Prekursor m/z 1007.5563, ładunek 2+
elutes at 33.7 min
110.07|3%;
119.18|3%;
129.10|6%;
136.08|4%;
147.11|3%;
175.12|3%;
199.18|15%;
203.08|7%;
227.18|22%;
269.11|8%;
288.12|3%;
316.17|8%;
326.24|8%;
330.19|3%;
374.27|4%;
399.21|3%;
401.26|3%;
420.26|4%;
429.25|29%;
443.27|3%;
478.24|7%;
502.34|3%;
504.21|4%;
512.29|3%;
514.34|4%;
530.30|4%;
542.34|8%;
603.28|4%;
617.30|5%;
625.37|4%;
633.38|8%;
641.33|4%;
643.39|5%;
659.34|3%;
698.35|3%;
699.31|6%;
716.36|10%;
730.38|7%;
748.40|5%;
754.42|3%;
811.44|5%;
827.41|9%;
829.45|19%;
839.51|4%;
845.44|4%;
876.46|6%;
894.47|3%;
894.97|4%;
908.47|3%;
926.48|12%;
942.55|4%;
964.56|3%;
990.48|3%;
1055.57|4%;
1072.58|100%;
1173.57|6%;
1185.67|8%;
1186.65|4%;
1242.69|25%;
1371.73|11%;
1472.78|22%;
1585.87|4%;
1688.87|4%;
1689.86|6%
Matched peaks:
147.11: y1
374.27: y3
502.34: y4
633.38: y5
748.40: y6
876.46: y7
1072.58: y9
1185.67: y10
1242.69: y11
1371.73: y12
1472.78: y13
1585.87: y14
1688.87: y15
894.47: y16++
227.18: b2
326.24: b3
429.25: b4
542.34: b5
643.39: b6
829.45: b8
129.10: y1-H2O
1055.57: y9-NH3
625.37: b6-H2O
754.42: b7-H2O
811.44: b8-H2O
199.18: a2
401.26: a4
514.34: a5
203.08: int VC
288.12: int TEG
316.17: int IVC
699.31: int PVQDMQ
894.97: y16++ isotope
1689.86: y15 isotope
Putative peptide: LIVCITEGIPVQDMQKVK
Estimated confidence: near certain
Chemical formula: C89H156N22O26S2
Source protein: Succinate--CoA ligase [ADP-forming] subunit alpha (sucD, B2UMH4)
Location: 93-110
Order taken from the database: P10-V11, K16-V17

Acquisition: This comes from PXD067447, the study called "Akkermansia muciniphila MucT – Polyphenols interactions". The sample derives from Akkermansia muciniphila ATCC BAA-835. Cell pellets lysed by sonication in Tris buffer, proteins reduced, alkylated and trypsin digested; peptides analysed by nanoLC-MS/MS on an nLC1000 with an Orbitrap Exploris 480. Sample details: strain: MucT (ATCC BAA-835); material: cells; medium: basal medium; treatment: vehicle control; time: 12 h. Digested with trypsin. The fragmentation method was HCD, and the measurements were made on Orbitrap Exploris 480.